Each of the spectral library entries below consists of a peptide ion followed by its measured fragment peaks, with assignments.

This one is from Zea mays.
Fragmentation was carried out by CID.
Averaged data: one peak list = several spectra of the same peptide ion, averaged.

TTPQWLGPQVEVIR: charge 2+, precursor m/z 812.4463
347.12 -- 4
388.18 -- 6
412.19 -- 9 internal PQW
428.21 -- 5 b4
436.22 -- 4
441.22 -- 4
497.28 -- 4 y9-NH3^2+
514.27 -- 4
516.30 -- 5 y4
525.28 -- 6 internal PQWL
526.28 -- 7
543.31 -- 7
586.29 -- 7 a5
596.27 -- 11 b5-H2O
600.33 -- 3
614.28 -- 9 b5
615.30 -- 4
617.32 -- 4
631.32 -- 4
662.86 -- 3 y11^2+
683.35 -- 7
684.36 -- 9
693.25 -- 4
693.34 -- 5
699.37 -- 7 a6
702.87 -- 4 y12-NH3^2+
703.38 -- 4 y12-NH3^2+ 13C
703.88 -- 5 y12-NH3^2+ 13C2
709.35 -- 8 b6-H2O
710.37 -- 4
711.39 -- 100 y12^2+
727.37 -- 16 b6
762.42 -- 6
764.35 -- 7
766.38 -- 5 b7-H2O
786.43 -- 5
802.41 -- 5
803.43 -- 7 precursor-H2O^2+
808.38 -- 7
814.38 -- 6
814.86 -- 9
840.48 -- 18 y7
841.38 -- 4
847.41 -- 5
847.42 -- 4
849.44 -- 5
897.51 -- 50 y8
921.46 -- 16
929.47 -- 4
930.48 -- 9
934.46 -- 6
935.44 -- 4
1010.59 -- 24 y9
1025.49 -- 5
1034.49 -- 4
1034.52 -- 6
1034.54 -- 5
1121.58 -- 12
1165.54 -- 6
1196.66 -- 7 y10
1198.67 -- 7
1198.68 -- 5
1234.65 -- 5
1280.56 -- 5
Reliability: secure

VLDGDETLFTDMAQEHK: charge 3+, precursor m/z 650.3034
399.11 -- 13
401.16 -- 11 internal LDGD
417.12 -- 16 internal DGDE
484.20 -- 16
500.16 -- 29
518.16 -- 33
519.16 -- 11
541.26 -- 10 y4
553.74 -- 14 y9^2+
595.22 -- 15
603.25 -- 16
612.30 -- 19 y5
613.24 -- 36
632.24 -- 12
712.30 -- 14 b7-H2O
716.32 -- 13 y12-H2O^2+
725.33 -- 23 y12^2+
730.31 -- 27 b7
743.34 -- 24 y6
751.32 -- 9
760.31 -- 15
782.84 -- 17 y13^2+
802.85 -- 11 y14-NH3^2+
811.35 -- 27 y14^2+
811.85 -- 37 y14^2+ 13C
815.41 -- 12 a8
825.38 -- 10 b8-H2O
843.40 -- 14 b8
845.40 -- 9
858.37 -- 44 y7
860.35 -- 36 y15-NH3^2+
861.37 -- 15
868.86 -- 100 y15^2+
880.37 -- 13
925.40 -- 54 y16^2+
941.40 -- 8 y8-H2O
959.41 -- 84 y8
962.41 -- 14
1106.49 -- 44 y9
1107.47 -- 37 y9 13C
1220.56 -- 12
1320.61 -- 23 y11
Reliability: secure

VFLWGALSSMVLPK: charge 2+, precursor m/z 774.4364
219.14 -- 14 a2
244.16 -- 16 y2
247.14 -- 37 b2
357.24 -- 20 y3
360.22 -- 23 b3
433.24 -- 41
437.18 -- 11
518.30 -- 13 a4
546.30 -- 23 b4
575.29 -- 7
587.34 -- 10 y5
594.82 -- 21 y11^2+
603.33 -- 14 b5
643.37 -- 12
646.31 -- 19
651.36 -- 16 y12^2+
674.37 -- 30 b6
759.39 -- 15
761.41 -- 47 y7
776.44 -- 49
787.44 -- 12 b7
817.42 -- 8
832.39 -- 9
874.50 -- 37
903.48 -- 18
904.48 -- 20
945.53 -- 37 y9
947.52 -- 9
1002.55 -- 100 y10
1113.62 -- 19
1114.62 -- 29
1188.63 -- 37 y11
1191.63 -- 11
1301.72 -- 13 y12
Reliability: secure